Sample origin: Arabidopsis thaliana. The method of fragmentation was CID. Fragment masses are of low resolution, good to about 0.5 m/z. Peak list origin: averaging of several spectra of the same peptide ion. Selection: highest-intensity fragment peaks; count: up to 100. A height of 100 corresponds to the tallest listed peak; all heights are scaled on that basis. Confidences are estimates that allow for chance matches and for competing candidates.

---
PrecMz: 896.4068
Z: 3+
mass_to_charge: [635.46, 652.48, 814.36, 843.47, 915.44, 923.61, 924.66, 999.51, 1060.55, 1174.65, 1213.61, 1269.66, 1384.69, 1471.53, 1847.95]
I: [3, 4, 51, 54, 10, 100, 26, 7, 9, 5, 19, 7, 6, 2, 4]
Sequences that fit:
1) [+304.2054]-YGQDAC[+57.0215]NVGDEGGFAPNVQDNR (prob. 0.90)
Modifications: an iTRAQ 8-plex tag on the N-terminus and carbamidomethylation on C6; Chemical formula: C104[13C]7H167N34[15N]O41S; Matched intensity: 63%; Protein: Enolase 1, chloroplastic (ENO1, Q9C9C4); Order not fixed by the main ion series: Y1-C6, N7-G9, F14-A15, P16-R22
Matched peaks: 1060.55 [y9]; 1174.65 [y11]; 652.48 [y12 2+]; 999.51 [b6]; 1269.66 [b9]; 1384.69 [b10]; 814.36 [b13 2+]; 923.61 [b15 2+]; 635.46 [b3-H2O]